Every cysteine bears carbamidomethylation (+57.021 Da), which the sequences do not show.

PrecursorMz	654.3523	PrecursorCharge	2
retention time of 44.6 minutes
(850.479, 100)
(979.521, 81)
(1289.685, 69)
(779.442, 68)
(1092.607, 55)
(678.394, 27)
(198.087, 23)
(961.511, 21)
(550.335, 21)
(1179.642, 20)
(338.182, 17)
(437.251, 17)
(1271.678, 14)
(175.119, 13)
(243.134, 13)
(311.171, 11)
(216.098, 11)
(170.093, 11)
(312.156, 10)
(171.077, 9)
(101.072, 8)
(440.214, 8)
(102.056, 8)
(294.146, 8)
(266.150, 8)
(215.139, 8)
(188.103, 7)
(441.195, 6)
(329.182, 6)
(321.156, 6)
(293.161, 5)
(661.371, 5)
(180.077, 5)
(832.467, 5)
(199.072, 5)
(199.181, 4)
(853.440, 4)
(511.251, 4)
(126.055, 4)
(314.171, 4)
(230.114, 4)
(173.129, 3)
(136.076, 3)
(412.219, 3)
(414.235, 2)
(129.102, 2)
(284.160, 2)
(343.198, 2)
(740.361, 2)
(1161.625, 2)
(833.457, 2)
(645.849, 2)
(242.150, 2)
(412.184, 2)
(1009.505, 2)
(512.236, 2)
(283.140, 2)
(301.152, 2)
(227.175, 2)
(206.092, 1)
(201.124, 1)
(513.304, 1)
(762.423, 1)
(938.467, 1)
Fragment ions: 175.119 [y1+ +R], 338.182 [y2+ +Y], 437.251 [y3+ +V], 550.335 [y4+ +L], 678.394 [y5+ +Q], 779.442 [y6+ +T], 850.479 [y7+ +A], 979.521 [y8+ +E], 1092.607 [y9+ +L], 1179.642 [y10+ +S], 216.098 [b2+ +QS], 329.182 [b3+ +L], 321.156 [y2-NH3+], 661.371 [y5-NH3+], 832.467 [y7-H2O+], 833.457 [y7-NH3+], 961.511 [y8-H2O+], 1161.625 [y10-H2O+], 198.087 [b2-H2O+], 199.072 [b2-NH3+], 311.171 [b3-H2O+], 312.156 [b3-NH3+], 440.214 [b4-H2O+], 441.195 [b4-NH3+], 511.251 [b5-H2O+], 512.236 [b5-NH3+], 740.361 [b7-H2O+], 853.440 [b8-H2O+], 101.072 [a1+], 188.103 [a2+], 173.129 [SL-CO internal], 201.124 [SL internal], 215.139 [LE-CO internal], 230.114 [TQ internal], 242.150 [QL internal], 243.134 [LE internal], 283.140 [ATQ-H2O internal], 301.152 [ATQ internal], 314.171 [LEA internal], 343.198 [TQL internal], 414.235 [ATQL internal], 102.056 [imm(E)], 136.076 [imm(Y)]
Top candidate: QSLEATQLVYR
Confidence: secure
PTMs: none; Calculated monoisotopic mass: 1306.6881 Da; Matched intensity: 80%; Bond coverage: 10 of 10; Precursor neutral mass: 1306.690 Da; Residues the ladder does not order: none

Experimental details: Recorded for this sample: organism: Treponema phagedenis; material: cell pellet. The protease used was trypsin. Measurements were performed with Q Exactive as the instrument.